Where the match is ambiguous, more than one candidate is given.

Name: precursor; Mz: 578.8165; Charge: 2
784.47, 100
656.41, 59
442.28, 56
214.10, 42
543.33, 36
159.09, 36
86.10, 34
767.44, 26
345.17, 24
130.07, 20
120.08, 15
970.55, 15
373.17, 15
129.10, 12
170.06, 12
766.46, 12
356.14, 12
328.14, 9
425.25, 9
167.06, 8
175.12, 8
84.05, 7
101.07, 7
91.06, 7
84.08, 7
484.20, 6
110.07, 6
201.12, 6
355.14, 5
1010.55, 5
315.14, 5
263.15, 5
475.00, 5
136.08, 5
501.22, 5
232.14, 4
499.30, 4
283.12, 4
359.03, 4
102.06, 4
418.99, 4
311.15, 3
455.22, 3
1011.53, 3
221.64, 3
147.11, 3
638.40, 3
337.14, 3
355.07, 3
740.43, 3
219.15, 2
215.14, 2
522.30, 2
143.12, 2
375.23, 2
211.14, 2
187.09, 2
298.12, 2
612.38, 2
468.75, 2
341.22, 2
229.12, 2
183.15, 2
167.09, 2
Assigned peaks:
  175.12 y1 +R
  232.14 y2 +G
  442.28 y4 +PL
  221.64 y4(2+)
  543.33 y5 +T
  656.41 y6 +L
  784.47 y7 +Q
  970.55 y8 +W
  373.17 b2 +WW
  501.22 b3 +Q
  425.25 y4-17
  638.40 y6-18
  766.46 y7-18
  767.44 y7-17
  484.20 b3-17
  345.17 a2
  183.15 internal-PL-28
  211.14 internal-PL
  215.14 internal-LT
  315.14 internal-WQ
  84.05 immonium Q-17
  86.10 immonium L/I
  101.07 immonium Q
  159.09 immonium W
Rank 1: WWQLTPLGR (very strong, 99%)
Molecular formula: C56H81N15O12; Calculated mass: 1155.6189 Da; Precursor mass error: -0.4 ppm; Bond coverage: 7 of 8; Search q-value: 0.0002; Taxon: Candida albicans; Neutral mass: 1155.618 Da; Residues the ladder does not order: P6-L7

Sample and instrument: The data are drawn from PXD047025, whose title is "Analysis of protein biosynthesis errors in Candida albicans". The sample was taken from Candida albicans. Sample details: strain: T0; genotype: wild type; material: cells; medium: YPD; time: exponential phase (OD 1.0-1.5). The digestion used trypsin. What were the spectra measured on? Q Exactive.